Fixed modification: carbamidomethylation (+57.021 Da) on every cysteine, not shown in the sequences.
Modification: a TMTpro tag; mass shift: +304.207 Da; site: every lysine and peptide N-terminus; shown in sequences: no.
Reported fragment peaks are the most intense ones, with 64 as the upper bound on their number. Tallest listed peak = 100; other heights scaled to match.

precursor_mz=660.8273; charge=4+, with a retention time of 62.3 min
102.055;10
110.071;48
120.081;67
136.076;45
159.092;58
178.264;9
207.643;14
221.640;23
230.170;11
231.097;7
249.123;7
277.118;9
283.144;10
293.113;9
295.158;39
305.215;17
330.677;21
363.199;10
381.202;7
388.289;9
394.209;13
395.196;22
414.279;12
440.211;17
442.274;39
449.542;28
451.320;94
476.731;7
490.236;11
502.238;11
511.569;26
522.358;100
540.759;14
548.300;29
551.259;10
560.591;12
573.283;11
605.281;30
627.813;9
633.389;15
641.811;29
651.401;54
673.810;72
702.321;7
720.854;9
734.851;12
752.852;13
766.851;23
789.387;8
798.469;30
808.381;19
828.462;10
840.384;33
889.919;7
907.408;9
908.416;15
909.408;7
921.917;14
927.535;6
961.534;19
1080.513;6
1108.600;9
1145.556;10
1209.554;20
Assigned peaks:
451.320 y1 +K
522.358 y2 +A
651.401 y3 +E
798.469 y4 +F
961.534 y5 +Y
1108.600 y6 +F
442.274 b1 +H
221.640 b1(2+)
295.158 b2(2+) +M(ox)
330.677 b3(2+) +A
789.387 b4 +E
395.196 b4(2+)
476.731 b5(2+) +Y
1080.513 b6 +Q
540.759 b6(2+)
1209.554 b7 +E
605.281 b7(2+)
673.810 b8(2+) +H
449.542 b8(3+)
766.851 b9(2+) +W
511.569 b9(3+)
840.384 b10(2+) +F
560.591 b10(3+)
921.917 b11(2+) +Y
633.389 y3-H2O
1145.556 b7-CH4SO
414.279 a1
249.123 internal FE-CO
277.118 internal FE
293.113 internal EY
102.055 imm(E)
110.071 imm(H)
120.081 imm(F)
136.076 imm(Y)
159.092 imm(W)
305.215 tag ion
Sequence: HM(ox)AEYQEHWFYFEAK [firm, 99%]
Chemical formula: C112[13C]14H172N24[15N]4O32S
Calculated mass: 2639.2764 Da
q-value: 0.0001
Source protein: Inactive ADP-ribosyltransferase ARH2 (Adprhl1, Q8BGK2)
Residues: 212-226
Precursor neutral mass: 2639.280 Da
Residues whose order the peaks leave open: none

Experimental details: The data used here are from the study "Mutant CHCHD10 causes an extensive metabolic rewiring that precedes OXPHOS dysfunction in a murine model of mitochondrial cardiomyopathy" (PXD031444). Sample origin: Mus musculus. Sample conditions: material: heart. The digest was prepared with trypsin. Which instrument and fragmentation? Orbitrap Fusion Lumos and HCD.